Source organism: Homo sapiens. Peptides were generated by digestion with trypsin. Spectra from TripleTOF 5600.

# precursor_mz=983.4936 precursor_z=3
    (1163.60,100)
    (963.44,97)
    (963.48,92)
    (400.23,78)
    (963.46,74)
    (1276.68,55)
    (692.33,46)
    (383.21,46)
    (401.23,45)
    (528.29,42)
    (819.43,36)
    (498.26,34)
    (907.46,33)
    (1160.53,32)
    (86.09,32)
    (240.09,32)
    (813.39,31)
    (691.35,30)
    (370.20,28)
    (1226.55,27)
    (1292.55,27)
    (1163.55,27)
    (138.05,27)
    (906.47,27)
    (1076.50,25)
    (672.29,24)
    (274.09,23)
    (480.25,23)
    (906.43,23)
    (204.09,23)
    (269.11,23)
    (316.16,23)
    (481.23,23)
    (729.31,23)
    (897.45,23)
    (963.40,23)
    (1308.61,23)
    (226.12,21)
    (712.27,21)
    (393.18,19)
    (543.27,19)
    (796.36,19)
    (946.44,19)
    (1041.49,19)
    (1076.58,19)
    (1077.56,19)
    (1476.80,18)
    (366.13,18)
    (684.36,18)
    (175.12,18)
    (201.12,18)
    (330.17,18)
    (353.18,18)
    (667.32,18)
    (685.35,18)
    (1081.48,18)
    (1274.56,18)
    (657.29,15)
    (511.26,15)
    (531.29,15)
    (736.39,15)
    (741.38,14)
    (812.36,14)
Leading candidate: QQIQWENNGQVFSLLSLGSQYQPQR [very strong, 99%]
PTMs: none | Molecular formula: C130H198N38O41 | Calculated mass: 2947.4577 Da | Backbone bonds with an ion: 15 of 24 | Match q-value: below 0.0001 | From protein: Protein-lysine 6-oxidase (LOX, P28300) | Residues: 44-68 | Order not fixed by the main ion series: Q1-I3, G9-Q10, V11-F12, S13-L14, S16-L17, S19-Q20, P23-Q24
Annotated peaks: 175.12 y1, 201.12 int(SL), 353.18 b3-NH3, 370.20 b3, 383.21 y3-NH3, 400.23 y3, 480.25 b4-H2O, 498.26 b4, 511.26 y4-NH3, 528.29 y4, 667.32 b5-NH3, 684.36 b5, 691.35 y5, 796.36 b6-NH3, 813.39 b6, 906.43 y7, 946.44 y8-NH3, 963.46 y8, 1041.49 b8, 1081.48 b9-NH3, 1163.60 y10, 1226.55 b10, 1276.68 y11, 1308.61 b11-NH3, 1476.80 y13